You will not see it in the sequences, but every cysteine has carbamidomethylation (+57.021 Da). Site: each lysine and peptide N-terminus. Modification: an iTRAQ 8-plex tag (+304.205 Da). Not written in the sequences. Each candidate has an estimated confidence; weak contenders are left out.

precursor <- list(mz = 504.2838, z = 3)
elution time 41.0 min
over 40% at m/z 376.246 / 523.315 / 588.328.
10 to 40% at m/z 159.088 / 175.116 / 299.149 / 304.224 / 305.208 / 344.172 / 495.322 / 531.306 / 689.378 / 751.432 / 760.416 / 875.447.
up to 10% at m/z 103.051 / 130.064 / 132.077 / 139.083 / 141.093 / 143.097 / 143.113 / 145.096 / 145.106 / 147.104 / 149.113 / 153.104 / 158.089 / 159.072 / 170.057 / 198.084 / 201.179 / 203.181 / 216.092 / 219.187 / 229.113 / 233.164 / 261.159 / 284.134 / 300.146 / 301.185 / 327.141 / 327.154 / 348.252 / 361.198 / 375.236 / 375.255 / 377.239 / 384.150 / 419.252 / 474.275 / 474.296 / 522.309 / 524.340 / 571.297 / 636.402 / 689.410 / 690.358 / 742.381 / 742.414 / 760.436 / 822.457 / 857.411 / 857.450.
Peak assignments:
175.116  y1
361.198  y2
474.275  y3
531.306  y4
588.328  y5
689.378  y6
760.416  y7
875.447  y8
376.246  b1
523.315  b2
636.402  b3
751.432  b4
822.457  b5
344.172  y2-NH3
571.297  y5-NH3
742.414  y7-H2O
857.411  y8-H2O
348.252  a1
495.322  a2
233.164  int. FL-CO
261.159  int. FL
Candidate: AFLDATGGLWR
Estimated confidence: high, 99%
Modified residues: only the fixed ones
Molecular formula: C63[13C]7H107N18[15N]O18
Calculated mass: 1509.8247 Da
Precursor error: +3.2 ppm
Bonds covered: 10 of 10
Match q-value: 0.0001
Observed mass: 1509.830 Da

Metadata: Biological source: Arachis hypogaea. Experimental condition: run type: fraction series; material: shell; extract: high-pH reversed-phase peptide fraction; itraq channels: mixed treatment conditions. For digestion, trypsin was used. Data were collected on TripleTOF 5600.